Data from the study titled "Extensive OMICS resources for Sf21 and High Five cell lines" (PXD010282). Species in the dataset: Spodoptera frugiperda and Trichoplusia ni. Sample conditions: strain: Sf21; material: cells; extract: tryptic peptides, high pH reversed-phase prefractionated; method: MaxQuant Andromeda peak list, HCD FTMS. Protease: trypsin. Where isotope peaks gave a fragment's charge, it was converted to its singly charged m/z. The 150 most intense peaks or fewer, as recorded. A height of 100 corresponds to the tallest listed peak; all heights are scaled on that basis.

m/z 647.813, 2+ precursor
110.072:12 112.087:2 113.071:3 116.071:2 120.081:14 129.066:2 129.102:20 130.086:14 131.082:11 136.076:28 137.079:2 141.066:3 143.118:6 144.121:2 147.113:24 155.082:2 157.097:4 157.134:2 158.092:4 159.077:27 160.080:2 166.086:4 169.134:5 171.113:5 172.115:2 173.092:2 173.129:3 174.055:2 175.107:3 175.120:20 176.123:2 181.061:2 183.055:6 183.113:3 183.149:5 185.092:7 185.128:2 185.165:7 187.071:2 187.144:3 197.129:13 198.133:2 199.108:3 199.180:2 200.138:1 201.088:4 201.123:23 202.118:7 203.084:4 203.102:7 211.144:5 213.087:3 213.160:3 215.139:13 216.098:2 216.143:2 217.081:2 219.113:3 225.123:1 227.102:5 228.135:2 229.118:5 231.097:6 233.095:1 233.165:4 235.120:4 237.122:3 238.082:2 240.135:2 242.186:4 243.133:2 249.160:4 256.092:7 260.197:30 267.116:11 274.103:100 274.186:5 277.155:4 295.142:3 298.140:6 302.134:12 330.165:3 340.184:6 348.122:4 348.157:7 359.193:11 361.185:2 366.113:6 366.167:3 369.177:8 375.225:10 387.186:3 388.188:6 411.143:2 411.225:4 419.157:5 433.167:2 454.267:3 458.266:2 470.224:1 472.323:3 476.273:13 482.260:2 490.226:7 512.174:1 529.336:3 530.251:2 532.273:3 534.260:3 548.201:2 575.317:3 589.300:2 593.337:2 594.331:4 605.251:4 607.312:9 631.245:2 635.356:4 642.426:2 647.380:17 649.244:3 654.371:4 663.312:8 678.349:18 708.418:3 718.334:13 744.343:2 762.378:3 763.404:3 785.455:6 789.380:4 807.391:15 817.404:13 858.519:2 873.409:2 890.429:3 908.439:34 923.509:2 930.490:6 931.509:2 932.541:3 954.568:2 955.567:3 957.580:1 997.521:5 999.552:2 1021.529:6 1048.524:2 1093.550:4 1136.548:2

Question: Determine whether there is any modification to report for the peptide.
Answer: The answer is no.

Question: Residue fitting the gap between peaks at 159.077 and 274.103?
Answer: Between the peaks lies a gap of 115.026, matching aspartate (D), for which the residue mass is 115.027.

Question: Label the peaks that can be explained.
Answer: y1-18 129.102; y1-17 130.086; a2 131.082; b2-18 141.066; y1 147.113; b2 159.077; b2+i 160.080; EA-28 internal 173.092; IT-28 internal 187.144; IT-18 internal 197.129; IT-18 internal+i 198.133; EA internal 201.088; DI-28 internal 201.123; AM internal 203.084; TE-28 internal 203.102; TE-18 internal 213.087; IT internal 215.139; IT internal+i 216.143; TD internal 217.081; DI internal 229.118; TE internal 231.097; MT internal 233.095; y2-18 242.186; b3-18 256.092; y2 260.197; b3 274.103; TEA internal 302.134; DIT internal 330.165; MTD internal 348.122; a4 359.193; b4-18 369.177; y3 375.225; b4 387.186; AMTD internal 419.157; y4-18 458.266; b5-18 470.224; y4 476.273; y5-18 589.300; y5 607.312; y6 678.349; y7-18 789.380; y7 807.391; y8-18 890.429; y8 908.439; y9 1021.529; y10 1136.548

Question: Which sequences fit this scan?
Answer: TGDITEAMTDLK
Confidence in the match: 0.99
Other candidates: none found

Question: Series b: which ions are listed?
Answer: b2, b3 and b4.

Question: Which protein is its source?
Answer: SFRICE_004825 (SFRICE_004825, A0A2H1W4K0, Spodoptera frugiperda), residues 1278 to 1289; the same sequence is also encoded elsewhere (other genes: 1).

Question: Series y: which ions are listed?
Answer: y1, y2, y3, y4, y5, y6, y7, y8, y9 and y10.

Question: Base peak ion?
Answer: The peak at m/z 274.103 is assigned to b3, which represents the first 3 residues (TGD), charge 1+.